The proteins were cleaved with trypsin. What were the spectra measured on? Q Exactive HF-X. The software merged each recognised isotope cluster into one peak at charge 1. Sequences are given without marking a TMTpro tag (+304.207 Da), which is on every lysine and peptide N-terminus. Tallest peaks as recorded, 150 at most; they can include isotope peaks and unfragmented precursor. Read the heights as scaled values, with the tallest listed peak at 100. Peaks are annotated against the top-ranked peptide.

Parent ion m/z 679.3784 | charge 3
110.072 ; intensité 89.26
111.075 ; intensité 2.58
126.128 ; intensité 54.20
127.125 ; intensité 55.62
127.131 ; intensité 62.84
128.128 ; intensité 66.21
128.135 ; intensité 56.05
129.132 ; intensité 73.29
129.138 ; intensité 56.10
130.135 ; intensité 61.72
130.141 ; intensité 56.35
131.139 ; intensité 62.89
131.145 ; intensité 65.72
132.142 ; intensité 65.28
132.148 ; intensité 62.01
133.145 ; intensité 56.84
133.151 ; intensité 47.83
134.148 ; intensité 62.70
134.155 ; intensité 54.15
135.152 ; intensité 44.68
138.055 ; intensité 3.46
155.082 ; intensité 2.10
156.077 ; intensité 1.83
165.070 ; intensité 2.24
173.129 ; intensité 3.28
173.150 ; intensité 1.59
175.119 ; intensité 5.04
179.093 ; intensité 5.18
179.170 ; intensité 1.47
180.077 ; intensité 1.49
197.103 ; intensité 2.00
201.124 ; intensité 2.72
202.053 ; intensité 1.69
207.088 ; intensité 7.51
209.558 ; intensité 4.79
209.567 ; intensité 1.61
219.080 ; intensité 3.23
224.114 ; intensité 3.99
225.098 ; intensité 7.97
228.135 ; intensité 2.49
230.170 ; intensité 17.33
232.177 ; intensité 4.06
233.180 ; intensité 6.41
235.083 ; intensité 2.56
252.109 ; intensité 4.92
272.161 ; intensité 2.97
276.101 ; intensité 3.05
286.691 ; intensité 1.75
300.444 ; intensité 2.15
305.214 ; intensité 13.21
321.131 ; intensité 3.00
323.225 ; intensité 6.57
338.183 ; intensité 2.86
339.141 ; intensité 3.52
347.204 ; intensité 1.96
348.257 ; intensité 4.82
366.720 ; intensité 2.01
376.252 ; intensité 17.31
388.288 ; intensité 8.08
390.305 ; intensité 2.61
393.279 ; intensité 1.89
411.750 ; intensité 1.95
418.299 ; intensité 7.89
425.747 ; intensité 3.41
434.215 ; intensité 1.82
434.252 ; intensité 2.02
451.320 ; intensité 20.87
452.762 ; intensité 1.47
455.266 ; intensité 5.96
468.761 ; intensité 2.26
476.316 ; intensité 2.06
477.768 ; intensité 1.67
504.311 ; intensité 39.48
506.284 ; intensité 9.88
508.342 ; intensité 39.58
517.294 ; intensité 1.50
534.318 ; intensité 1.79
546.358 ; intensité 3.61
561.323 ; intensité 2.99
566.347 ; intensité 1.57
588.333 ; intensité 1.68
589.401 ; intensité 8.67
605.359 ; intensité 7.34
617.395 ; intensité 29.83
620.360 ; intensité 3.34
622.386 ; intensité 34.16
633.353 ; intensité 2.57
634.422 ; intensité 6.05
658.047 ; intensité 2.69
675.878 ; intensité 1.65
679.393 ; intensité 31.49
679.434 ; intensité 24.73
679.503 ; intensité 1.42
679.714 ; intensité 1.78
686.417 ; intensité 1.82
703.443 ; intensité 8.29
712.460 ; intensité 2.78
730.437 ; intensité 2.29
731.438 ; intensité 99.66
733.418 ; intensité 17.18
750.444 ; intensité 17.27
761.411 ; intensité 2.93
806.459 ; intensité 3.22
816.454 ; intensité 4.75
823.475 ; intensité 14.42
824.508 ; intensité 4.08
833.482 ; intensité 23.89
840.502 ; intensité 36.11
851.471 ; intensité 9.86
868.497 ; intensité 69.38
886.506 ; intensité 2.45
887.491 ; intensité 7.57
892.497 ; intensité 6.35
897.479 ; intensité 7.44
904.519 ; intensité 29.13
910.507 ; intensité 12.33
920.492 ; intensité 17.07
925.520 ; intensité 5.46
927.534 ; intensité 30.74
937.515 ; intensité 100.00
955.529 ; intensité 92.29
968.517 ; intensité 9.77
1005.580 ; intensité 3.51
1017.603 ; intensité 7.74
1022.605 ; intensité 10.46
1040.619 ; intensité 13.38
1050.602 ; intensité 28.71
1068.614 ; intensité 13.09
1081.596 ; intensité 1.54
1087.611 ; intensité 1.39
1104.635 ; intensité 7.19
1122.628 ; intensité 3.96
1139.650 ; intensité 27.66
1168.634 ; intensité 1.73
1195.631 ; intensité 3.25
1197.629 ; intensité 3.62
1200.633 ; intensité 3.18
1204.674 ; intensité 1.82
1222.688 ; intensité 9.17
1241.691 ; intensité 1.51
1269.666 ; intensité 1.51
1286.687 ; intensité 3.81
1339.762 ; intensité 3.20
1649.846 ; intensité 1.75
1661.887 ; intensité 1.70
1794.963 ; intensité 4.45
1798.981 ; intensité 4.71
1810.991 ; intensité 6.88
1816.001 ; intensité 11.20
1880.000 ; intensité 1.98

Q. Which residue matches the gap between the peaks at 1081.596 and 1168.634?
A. Delta = 87.038; match: serine (S) (residue mass 87.032).

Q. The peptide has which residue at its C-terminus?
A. Residue: lysine (K).

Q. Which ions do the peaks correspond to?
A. y1 = 451.32 | y2 = 508.34 | y3 = 622.39 | y4 = 750.44 | y5 = 897.48 | y6 = 968.52 | y7 = 1081.60 | y8 = 1168.63 | b1 = 376.25 | b2 = 504.31 | b3 = 617.40 | b4 = 731.44 | b5 = 868.50 | b6 = 955.53 | b7 = 1068.61 | b8 = 1139.65 | b9 = 1286.69 | y3-NH3 = 605.36 | y4-NH3 = 733.42 | y5-CH4SO = 833.48 | y6-CH4SO = 904.52 | y7-CH4SO = 1017.60 | y8-CH4SO = 1104.64 | y9-CH4SO = 1241.69 | b5-NH3 = 851.47 | b5-H2O(2+) = 425.75 | b6-H2O = 937.52 | b7-H2O = 1050.60 | b8-NH3 = 1122.63 | b8-H2O(2+) = 561.32 | b9-CH4SO = 1222.69 | b9-NH3 = 1269.67 | a1 = 348.26 | a2 = 476.32 | a3 = 589.40 | a4 = 703.44 | a5 = 840.50 | a6 = 927.53 | a7 = 1040.62 | p-CH4SO(3+) = 658.05 | SI-CO internal = 173.13 | HS-CO internal = 197.10 | SI internal = 201.12 | HS-H2O internal = 207.09 | AM[Oxidation] internal = 219.08 | NH-CO internal = 224.11 | HS internal = 225.10 | IN internal = 228.14 | NH internal = 252.11 | SIA internal = 272.16 | M[Oxidation]Q internal = 276.10 | NHS-H2O internal = 321.13 | HSI internal = 338.18 | NHS internal = 339.14 | immonium H = 110.07 | intact tag = 305.21 | reporter ion = 126.13 | reporter ion = 127.13 | reporter ion = 127.13 | reporter ion = 128.13 | reporter ion = 128.14 | reporter ion = 129.13 | reporter ion = 129.14 | reporter ion = 130.14 | reporter ion = 130.14 | reporter ion = 131.14 | reporter ion = 131.15 | reporter ion = 132.14 | reporter ion = 132.15 | reporter ion = 133.15 | reporter ion = 133.15 | reporter ion = 134.15 | reporter ion = 134.16 | reporter ion = 135.15 | immonium H+i = 111.08

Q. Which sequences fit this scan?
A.
- AQINHSIAM[Oxidation]QNGK, 99%